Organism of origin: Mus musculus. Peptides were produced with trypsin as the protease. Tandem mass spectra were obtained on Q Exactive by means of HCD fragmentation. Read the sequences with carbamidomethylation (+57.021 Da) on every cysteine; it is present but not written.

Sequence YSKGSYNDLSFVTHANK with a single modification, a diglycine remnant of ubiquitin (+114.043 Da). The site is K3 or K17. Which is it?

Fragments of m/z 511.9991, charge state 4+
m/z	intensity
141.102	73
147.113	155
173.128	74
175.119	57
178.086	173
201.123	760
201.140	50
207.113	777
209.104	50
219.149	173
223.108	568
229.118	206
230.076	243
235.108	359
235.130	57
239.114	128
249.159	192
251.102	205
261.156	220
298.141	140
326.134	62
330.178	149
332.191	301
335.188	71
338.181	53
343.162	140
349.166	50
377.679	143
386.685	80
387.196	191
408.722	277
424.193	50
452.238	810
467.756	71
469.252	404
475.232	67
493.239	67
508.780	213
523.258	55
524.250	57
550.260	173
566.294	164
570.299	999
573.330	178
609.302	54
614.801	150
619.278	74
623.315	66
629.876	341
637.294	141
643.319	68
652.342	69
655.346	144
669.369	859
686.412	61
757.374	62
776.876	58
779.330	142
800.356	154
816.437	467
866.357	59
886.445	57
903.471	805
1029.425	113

Localization to K3 is in line with y(8)^2+ at 452.238, y(5) at 570.299 and y(6) at 669.369; localization to K17 is not. Result: site K3, YSK[GG]GSYNDLSFVTHANK.

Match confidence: very strong
Annotated peaks: y(1) 147.11, int(LS-CO) 173.13, int(LS) 201.12, int(SF-CO) 207.11, int(HA) 209.10, a(2) 223.11, int(DL) 229.12, int(ND) 230.08, int(SF) 235.11, y(4)^2+ 235.13, int(TH) 239.11, b(2) 251.10, y(2) 261.16, int(SK[GG]) 330.18, y(3) 332.19, y(6)^2+ 335.19, int(VTH) 338.18, int(NDL) 343.16, int(SK[GG]G) 387.20, y(7)^2+ 408.72, int(THAN) 424.19, y(8)^2+ 452.24, y(4) 469.25, b(3)-H2O 475.23, b(3) 493.24, y(9)^2+ 508.78, b(4) 550.26, y(10)^2+ 566.29, y(5) 570.30, a(5) 609.30, y(11)-NH3^2+ 614.80, b(5)-H2O 619.28, y(11)^2+ 623.32, b(5) 637.29, y(6)-NH3 652.34, y(6) 669.37, y(14)^2+ 776.88, b(6) 800.36, y(7) 816.44, y(8)-NH3 886.45, y(8) 903.47, b(8) 1029.43